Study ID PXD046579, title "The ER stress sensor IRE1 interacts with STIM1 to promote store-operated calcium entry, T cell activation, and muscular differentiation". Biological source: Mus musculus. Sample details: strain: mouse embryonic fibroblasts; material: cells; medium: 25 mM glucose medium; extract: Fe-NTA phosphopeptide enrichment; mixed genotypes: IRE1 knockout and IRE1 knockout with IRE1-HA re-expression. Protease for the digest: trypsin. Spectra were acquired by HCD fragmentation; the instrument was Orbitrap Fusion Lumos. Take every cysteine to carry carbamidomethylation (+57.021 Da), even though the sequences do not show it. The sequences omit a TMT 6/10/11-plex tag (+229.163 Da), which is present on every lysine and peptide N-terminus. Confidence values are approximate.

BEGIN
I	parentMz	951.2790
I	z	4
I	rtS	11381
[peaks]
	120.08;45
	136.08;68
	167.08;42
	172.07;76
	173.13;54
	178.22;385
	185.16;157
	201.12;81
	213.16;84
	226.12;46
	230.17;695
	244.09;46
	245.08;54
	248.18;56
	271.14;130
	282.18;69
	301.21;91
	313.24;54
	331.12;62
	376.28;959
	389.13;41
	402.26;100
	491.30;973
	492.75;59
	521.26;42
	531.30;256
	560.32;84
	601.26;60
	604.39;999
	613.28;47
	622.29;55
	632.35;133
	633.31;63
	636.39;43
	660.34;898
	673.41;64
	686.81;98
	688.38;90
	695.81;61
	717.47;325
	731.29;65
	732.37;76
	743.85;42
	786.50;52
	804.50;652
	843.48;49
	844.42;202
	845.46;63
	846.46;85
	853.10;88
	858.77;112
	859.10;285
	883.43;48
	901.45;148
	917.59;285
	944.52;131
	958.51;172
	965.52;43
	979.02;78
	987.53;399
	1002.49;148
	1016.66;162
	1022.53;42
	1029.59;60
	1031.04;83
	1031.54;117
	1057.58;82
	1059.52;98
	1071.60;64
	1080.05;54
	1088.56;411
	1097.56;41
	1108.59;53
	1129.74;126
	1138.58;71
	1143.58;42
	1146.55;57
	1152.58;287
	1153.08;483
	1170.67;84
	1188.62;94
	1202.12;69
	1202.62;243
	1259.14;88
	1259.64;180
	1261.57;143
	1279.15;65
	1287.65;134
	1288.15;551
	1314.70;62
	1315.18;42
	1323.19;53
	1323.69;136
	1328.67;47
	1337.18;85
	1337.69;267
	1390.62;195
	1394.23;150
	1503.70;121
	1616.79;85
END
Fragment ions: 376.28 (y1); 491.30 (y2); 604.39 (y3); 717.47 (y4); 804.50 (y5); 917.59 (y6); 1016.66 (y7); 1129.74 (y8); 301.21 (b1); 402.26 (b2); 531.30 (b3); 660.34 (b4); 844.42 (b6); 901.45 (b7); 1002.49 (b8); 1059.52 (b9); 1146.55 (b10); 1261.57 (b11); 1390.62 (b12); 1503.70 (b13); 1616.79 (b14); 987.53 (b15²⁺); 1031.04 (b16²⁺); 1088.56 (b17²⁺); 1152.58 (b18²⁺); 1202.12 (b19²⁺); 1259.14 (b20²⁺); 1287.65 (b21²⁺); 1337.18 (b22²⁺); 786.50 (y5-H2O); 883.43 (b7-H2O); 979.02 (b15-NH3²⁺); 1022.53 (b16-NH3²⁺); 1080.05 (b17-NH3²⁺); 1143.58 (b18-H2O²⁺); 1279.15 (b21-NH3²⁺); 1328.67 (b22-NH3²⁺); 632.35 (a4); 172.07 (int. NG); 173.13 (int. LS-CO); 185.16 (int. VL-CO); 201.12 (int. LS); 213.16 (int. VL); 244.09 (int. DQ); 245.08 (int. DE); 271.14 (int. VNG); 331.12 (int. SDQ); 389.13 (int. GSDE); 560.32 (int. KSD); 673.41 (int. IKSD); 688.38 (int. KSDQ); 230.17 (whole tag); 1031.54 (b16²⁺ 13C); 1153.08 (b18²⁺ 13C); 1259.64 (b20²⁺ 13C)
Putative peptide: ATEEPSGTGSDELIKSDQVNGVLVLSLLDK
Estimated probability: 0.99
Lower-ranked matches: none in contention
Modifications: only the fixed ones | Formula: C157[13C]12H284N37[15N]3O57 | Precursor error: +0.0 ppm | Explained intensity: 72% | From protein: Caveolae-associated protein 1 (Cavin1, O54724) | Precursor neutral mass: 3801.087 Da | Order taken from the database: P5-S6